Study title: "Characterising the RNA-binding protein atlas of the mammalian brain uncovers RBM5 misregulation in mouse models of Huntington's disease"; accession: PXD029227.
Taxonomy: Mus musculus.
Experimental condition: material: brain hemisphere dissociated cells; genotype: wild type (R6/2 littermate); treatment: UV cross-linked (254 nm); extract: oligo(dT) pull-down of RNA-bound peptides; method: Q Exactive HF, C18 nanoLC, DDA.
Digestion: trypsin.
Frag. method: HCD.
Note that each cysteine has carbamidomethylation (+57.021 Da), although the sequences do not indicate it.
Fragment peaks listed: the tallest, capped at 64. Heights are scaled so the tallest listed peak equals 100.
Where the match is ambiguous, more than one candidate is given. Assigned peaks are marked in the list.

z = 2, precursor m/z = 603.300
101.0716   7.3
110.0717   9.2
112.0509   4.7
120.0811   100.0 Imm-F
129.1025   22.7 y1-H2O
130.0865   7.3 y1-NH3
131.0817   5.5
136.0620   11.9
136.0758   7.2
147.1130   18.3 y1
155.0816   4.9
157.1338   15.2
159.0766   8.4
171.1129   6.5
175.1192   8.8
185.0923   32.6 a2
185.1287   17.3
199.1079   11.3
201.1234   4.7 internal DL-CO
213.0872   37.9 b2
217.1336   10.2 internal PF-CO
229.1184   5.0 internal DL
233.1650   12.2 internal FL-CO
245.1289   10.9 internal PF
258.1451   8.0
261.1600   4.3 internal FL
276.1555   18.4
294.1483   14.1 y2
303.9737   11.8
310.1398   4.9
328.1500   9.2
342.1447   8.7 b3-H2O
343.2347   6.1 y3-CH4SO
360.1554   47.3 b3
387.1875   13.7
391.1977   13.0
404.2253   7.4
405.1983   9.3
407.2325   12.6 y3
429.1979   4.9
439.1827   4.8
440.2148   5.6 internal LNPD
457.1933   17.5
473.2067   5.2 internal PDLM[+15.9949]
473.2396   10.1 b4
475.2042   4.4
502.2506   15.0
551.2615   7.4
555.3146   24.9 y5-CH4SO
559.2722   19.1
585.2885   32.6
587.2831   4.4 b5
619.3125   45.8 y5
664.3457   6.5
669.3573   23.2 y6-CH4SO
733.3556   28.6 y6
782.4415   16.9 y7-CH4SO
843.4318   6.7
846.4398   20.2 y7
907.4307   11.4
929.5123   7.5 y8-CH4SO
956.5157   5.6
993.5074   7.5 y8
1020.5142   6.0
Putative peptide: DPFLNPDLM[+15.9949]K
Confidence: 99%
Next best: none found
Modifications: oxidation on M9
Calculated monoisotopic mass: 1204.5798 Da
Intensity explained: 61%
Backbone bonds with an ion: 7 of 9
Order not fixed by the main ion series: D1-P2, P6-D7